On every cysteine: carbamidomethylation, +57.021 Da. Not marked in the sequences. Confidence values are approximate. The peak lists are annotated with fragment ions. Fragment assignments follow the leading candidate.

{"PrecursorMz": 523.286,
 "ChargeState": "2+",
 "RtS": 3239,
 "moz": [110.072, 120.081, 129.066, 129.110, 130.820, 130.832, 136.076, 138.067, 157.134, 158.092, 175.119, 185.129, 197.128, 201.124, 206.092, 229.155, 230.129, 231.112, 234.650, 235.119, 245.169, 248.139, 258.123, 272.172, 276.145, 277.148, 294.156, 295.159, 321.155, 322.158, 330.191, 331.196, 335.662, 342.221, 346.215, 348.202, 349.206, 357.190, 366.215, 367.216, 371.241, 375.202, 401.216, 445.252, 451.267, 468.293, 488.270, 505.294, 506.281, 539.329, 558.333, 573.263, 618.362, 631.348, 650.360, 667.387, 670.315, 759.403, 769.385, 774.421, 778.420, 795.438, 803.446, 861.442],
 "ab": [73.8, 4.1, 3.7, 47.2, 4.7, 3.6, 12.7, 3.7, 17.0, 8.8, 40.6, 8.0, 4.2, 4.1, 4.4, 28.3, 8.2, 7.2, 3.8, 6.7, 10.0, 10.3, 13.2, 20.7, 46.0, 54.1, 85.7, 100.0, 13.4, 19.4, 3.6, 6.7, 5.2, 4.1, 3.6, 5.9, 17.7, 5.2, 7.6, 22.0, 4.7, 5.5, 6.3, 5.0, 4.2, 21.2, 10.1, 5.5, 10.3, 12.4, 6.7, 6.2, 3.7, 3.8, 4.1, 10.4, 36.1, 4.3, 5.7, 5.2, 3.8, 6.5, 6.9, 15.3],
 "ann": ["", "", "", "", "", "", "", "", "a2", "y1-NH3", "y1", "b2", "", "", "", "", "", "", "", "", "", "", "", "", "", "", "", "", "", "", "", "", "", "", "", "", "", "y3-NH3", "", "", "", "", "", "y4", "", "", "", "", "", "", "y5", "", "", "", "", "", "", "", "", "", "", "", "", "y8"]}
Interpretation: ALSSELAQAR
Estimated confidence: 80%
Runners-up: nothing close
Precursor neutral mass: 1044.557 Da

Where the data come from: Sample origin: Homo sapiens. Conditions of this sample: material: brain tissue, entorhinal cortex; clinical group: Alzheimer's disease (Braak stage III-IV); extract: NAS-d3 chemical acetylation, unenriched peptides (global proteome and acetylome). Proteolytic enzyme: trypsin. Acquisition details: instrument Q Exactive HF, fragmentation HCD.